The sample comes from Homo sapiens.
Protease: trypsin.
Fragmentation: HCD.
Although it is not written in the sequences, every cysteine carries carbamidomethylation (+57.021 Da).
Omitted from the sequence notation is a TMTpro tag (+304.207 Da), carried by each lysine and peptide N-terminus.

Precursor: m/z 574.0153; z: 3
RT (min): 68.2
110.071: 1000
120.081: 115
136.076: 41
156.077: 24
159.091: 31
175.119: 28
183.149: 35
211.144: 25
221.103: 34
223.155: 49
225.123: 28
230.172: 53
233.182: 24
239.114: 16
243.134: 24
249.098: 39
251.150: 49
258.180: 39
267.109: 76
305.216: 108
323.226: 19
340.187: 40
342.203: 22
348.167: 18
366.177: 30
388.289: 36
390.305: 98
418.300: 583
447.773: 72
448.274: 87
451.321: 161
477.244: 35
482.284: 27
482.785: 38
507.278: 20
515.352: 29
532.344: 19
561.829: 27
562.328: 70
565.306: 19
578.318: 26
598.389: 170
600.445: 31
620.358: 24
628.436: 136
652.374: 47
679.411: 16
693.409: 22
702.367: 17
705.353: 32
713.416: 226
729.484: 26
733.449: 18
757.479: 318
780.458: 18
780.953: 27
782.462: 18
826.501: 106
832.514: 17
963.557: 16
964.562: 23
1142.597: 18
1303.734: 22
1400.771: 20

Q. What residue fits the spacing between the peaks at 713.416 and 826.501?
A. The gap amounts to 113.085; the matching residue is leucine or isoleucine (L/I) at residue mass 113.084.

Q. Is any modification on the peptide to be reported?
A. Modifications to report: none.

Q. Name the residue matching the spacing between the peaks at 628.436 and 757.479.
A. Delta = 129.043; match: glutamate (E) (residue mass 129.043).

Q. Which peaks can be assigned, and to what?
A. 451.32 (y1); 598.39 (y2); 713.42 (y3); 826.50 (y4); 963.56 (y5); 482.28 (y5 2+); 418.30 (b1); 515.35 (b2); 628.44 (b3); 757.48 (b4); 447.77 (b5 2+); 561.83 (b7 2+); 390.31 (a1); 600.45 (a3); 729.48 (a4); 183.15 (internal-PI-CO); 211.14 (internal-PI); 223.16 (internal-HL-CO); 225.12 (internal-IE-H2O); 239.11 (internal-EH-CO); 243.13 (internal-IE); 249.10 (internal-EH-H2O); 251.15 (internal-HL); 267.11 (internal-EH); 340.19 (internal-PIE); 366.18 (internal-HLD); 477.24 (internal-PIEH); 705.35 (internal-PIEHLD); 110.07 (immonium H); 120.08 (immonium F); 305.22 (whole tag)

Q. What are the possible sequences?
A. IPIEHLDFK
Posterior probability: 99%
Next best: none

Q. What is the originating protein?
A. Sperm-associated antigen 1 (SPAG1, Q07617), residues 20 to 28.

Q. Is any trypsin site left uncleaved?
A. None present.

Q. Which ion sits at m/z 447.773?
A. The ion at m/z 447.773 is b5 2+, corresponding to the first 5 residues (IPIEH), charge 2+.

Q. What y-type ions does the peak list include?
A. y1, y2, y3, y4 and y5.